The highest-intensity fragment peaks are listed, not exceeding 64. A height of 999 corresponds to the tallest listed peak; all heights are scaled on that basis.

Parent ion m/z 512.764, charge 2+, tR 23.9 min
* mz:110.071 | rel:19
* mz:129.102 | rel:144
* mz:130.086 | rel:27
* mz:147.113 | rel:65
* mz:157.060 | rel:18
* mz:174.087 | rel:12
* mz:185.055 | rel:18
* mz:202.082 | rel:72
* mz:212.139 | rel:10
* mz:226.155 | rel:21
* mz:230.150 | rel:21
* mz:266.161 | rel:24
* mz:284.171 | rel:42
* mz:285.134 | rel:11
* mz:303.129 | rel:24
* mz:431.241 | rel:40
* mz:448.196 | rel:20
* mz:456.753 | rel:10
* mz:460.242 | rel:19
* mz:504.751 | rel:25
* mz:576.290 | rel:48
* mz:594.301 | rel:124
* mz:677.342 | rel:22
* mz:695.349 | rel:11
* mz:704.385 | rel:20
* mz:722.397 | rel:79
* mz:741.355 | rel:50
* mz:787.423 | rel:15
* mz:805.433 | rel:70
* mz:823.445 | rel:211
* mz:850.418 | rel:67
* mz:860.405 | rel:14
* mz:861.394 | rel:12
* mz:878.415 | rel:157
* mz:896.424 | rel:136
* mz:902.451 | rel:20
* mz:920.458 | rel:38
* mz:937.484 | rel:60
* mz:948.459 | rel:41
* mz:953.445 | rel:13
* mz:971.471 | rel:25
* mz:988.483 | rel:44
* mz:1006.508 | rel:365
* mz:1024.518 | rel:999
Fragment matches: 110.071 = immonium H | 129.102 = y1-H2O | 130.086 = y1-NH3 | 147.113 = y1 | 174.087 = a2 | 185.055 = b2-NH3 | 202.082 = b2 | 266.161 = y2-H2O | 284.171 = y2 | 303.129 = b3 | 431.241 = y3 | 448.196 = internal YFH | 460.242 = y7-H2O(2+) | 576.290 = y4-H2O | 594.301 = y4 | 722.397 = y5 | 741.355 = b6 | 805.433 = y6-H2O | 823.445 = y6 | 850.418 = a7 | 860.405 = b7-H2O | 861.394 = b7-NH3 | 878.415 = b7 | 920.458 = y7-NH3 | 937.484 = y7 | 1024.518 = prec
Sequence: SNTKYFHK
Conf.: 0.99
Modified residues: none; Protein match: Apolipoprotein B-100 (APOB, P04114); Protein's organism: Homo sapiens

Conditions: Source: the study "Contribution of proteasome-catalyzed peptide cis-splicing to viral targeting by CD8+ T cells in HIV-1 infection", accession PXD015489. The specimen is from Homo sapiens. Sample details: strain: C8166; material: T cell line cells; treatment: uninfected; extract: HLA class I-bound peptides (W6/32 immunoprecipitation). The peptides were not produced by a protease digestion step. The mass spectrometer was Orbitrap Fusion Lumos.